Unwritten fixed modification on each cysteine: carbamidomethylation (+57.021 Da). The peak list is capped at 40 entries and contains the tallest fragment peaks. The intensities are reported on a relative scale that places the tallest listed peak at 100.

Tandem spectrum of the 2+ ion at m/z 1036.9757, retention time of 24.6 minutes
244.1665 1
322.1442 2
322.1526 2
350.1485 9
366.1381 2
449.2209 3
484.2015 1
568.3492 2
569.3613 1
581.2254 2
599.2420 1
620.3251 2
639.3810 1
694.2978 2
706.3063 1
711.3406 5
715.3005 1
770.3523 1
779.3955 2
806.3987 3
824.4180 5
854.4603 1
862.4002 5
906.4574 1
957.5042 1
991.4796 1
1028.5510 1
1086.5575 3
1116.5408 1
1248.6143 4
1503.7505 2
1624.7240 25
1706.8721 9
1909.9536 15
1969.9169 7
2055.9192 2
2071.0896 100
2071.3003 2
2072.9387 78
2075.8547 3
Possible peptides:
1. YWVPVEYEEEEKTEDK - 60%
Measured neutral mass: 2071.937 Da
Peak labels: 322.1526 -> a2, 350.1485 -> b2, 449.2209 -> b3, 620.3251 -> y5, 862.4002 -> y14++, 1624.7240 -> y13, 2072.9387 -> p

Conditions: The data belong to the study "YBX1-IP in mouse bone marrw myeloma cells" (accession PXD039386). The sample was taken from Mus musculus. Digestion of the proteins employed trypsin. Precursors were fragmented using CID; instrument: Q Exactive HF.